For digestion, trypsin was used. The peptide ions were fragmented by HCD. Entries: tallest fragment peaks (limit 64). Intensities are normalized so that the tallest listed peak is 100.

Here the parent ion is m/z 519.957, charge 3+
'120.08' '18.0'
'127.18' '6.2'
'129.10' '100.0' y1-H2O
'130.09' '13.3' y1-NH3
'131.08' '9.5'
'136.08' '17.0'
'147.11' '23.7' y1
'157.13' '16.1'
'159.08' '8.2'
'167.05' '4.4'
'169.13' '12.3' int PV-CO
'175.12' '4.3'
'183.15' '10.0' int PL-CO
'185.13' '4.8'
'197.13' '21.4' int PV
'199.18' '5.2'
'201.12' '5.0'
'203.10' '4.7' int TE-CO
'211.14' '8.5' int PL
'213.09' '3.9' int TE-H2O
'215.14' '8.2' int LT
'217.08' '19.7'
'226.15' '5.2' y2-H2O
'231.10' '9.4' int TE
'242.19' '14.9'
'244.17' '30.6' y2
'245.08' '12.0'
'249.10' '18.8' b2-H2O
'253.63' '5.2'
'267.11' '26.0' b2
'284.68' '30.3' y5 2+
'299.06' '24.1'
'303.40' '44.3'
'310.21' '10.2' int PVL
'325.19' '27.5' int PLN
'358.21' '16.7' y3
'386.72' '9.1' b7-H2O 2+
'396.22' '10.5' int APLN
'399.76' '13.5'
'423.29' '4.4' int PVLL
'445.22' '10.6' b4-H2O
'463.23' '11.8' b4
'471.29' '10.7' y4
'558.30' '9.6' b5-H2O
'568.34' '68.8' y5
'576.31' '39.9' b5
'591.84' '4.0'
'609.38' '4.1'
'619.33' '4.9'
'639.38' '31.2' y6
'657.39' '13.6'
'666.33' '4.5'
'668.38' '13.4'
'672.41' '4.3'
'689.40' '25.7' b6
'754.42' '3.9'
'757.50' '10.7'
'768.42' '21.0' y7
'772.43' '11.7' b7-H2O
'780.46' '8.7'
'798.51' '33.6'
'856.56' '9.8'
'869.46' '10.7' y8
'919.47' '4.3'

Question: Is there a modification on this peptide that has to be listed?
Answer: No modification to report.

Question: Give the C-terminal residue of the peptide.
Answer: Lysine, written K.

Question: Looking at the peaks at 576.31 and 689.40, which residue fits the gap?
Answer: A difference of 113.09 is observed; it matches leucine or isoleucine (L/I), residue mass 113.08.

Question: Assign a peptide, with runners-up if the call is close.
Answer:
- EHPVLLTEAPLNPK, 0.99

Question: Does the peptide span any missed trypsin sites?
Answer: There are none.

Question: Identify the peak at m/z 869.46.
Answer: What appears at m/z 869.46 is y8, namely the last 8 residues (TEAPLNPK), charge 1+.